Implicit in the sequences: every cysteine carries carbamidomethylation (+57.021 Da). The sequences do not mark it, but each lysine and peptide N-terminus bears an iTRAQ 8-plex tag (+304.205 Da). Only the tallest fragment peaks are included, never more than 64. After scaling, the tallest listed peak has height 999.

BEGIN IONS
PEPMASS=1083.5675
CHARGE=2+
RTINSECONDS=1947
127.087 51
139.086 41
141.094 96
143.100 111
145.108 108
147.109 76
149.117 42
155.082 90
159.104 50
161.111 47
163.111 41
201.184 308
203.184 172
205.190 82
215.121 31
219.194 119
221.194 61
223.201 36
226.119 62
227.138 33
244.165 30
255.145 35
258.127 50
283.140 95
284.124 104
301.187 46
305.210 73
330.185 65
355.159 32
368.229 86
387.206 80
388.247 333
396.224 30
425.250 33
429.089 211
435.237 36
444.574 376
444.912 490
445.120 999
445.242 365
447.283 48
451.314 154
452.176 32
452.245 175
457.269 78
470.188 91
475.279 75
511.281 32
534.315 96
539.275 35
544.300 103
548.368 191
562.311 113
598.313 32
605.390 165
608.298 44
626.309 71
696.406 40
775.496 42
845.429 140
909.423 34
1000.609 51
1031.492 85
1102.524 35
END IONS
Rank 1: M[+15.9949]SSPADADAPGAGLGPK, fairly high, 90%
Modifications: oxidation on M1 | Monoisotopic mass: 2165.1248 Da | Mass error: -2.0 ppm | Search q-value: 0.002 | From protein: Vav guanine nucleotide exchange factor 2 (Vav2, A0ABK0LN59) | Precursor neutral mass: 2165.120 Da | Order taken from the database: P4-D6, A7-A9, P10-A12, G13-L14
Peak annotations: 305.210: cleaved tag, 451.314: y1, 452.245: b1, 475.279: b2-CH4SO, 511.281: a2, 539.275: b2, 548.368: y2, 562.311: b3-CH4SO, 598.313: a3, 605.390: y3, 608.298: b3-H2O, 626.309: b3, 775.496: y5, 845.429: b6-CH4SO, 909.423: b6, 1000.609: y8, 1031.492: b8-CH4SO, 1102.524: b9-CH4SO

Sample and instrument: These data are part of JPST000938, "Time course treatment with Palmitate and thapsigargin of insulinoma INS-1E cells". The origin of the sample is Rattus rattus. Sample conditions: material: INS-1E insulinoma cells; strain: INS-1E. Digest: trypsin. For these measurements the instrument was LTQ Orbitrap Velos and fragmentation was done by HCD.